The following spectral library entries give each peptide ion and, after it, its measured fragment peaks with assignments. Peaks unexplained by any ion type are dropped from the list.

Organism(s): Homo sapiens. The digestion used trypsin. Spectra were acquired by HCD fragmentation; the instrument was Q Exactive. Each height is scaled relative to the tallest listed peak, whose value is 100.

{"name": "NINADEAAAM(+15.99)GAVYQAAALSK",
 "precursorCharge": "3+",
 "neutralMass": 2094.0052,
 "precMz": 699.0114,
 "mz": [101.0717, 102.0558, 129.1028, 130.0869, 136.0762, 147.1132, 200.1397, 201.1236, 228.1348, 234.1452, 276.1018, 342.1787, 347.2283, 418.2670, 489.3050, 560.3414, 688.4014, 851.4664, 950.5326, 1078.5924],
 "intensity": [23, 14, 48, 25, 74, 34, 100, 22, 51, 30, 13, 11, 14, 18, 10, 18, 13, 32, 20, 13],
 "assignment": ["Imm-Q", "Imm-E", "y1-H2O", "y1-NH3", "Imm-Y", "y1", "a2", "y4-NH3 2+", "b2", "y2", "int AM(+15.99)G", "b3", "y3", "y4", "y5", "y6", "y7", "y8", "y9", "y11"]}
Match probability: 0.99

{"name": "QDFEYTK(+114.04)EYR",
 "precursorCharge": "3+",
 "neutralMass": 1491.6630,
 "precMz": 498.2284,
 "mz": [101.0716, 102.0557, 112.0877, 120.0814, 136.0762, 175.1192, 226.0824, 227.0666, 244.0929, 249.1241, 265.1187, 277.1192, 338.1830, 373.1525, 374.1348, 405.7099, 467.2260, 502.1946, 709.3658, 810.4133, 973.4757],
 "intensity": [19, 21, 5, 100, 58, 28, 10, 5, 6, 6, 7, 19, 44, 6, 8, 9, 45, 13, 17, 7, 6],
 "assignment": ["a1", "Imm-E", "Imm-R-NH3", "Imm-F", "Imm-Y", "y1", "b2-H2O", "b2-NH3", "b2", "int FE-CO", "int YT", "int FE", "y2", "b3-H2O", "b3-NH3", "y5 2+", "y3", "b4-H2O", "y4", "y5", "y6"]}
Match probability: 0.99

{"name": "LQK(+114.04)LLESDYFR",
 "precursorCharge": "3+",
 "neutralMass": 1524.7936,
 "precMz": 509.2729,
 "mz": [101.0716, 102.0557, 120.0814, 136.0762, 175.1193, 199.1809, 215.1394, 225.1238, 227.1758, 242.1503, 243.1347, 305.1612, 322.1881, 328.2347, 356.2304, 467.2623, 469.3150, 484.2899, 485.2520, 597.3738, 600.2794, 687.3116, 798.3455, 816.3552, 929.4387],
 "intensity": [11, 31, 42, 55, 59, 42, 17, 17, 17, 44, 10, 18, 40, 18, 18, 12, 18, 22, 100, 22, 39, 91, 24, 48, 20],
 "assignment": ["Imm-Q", "Imm-E", "Imm-F", "Imm-Y", "y1", "int LL-CO", "int LE-CO", "b2-NH3", "int LL", "b2", "int LE", "y2-NH3", "y2", "int K(+114.04)L-CO", "int K(+114.04)L", "b3-NH3", "int K(+114.04)LL", "b3", "y3", "b4", "y4", "y5", "y6-H2O", "y6", "y7"]}
Match probability: 0.99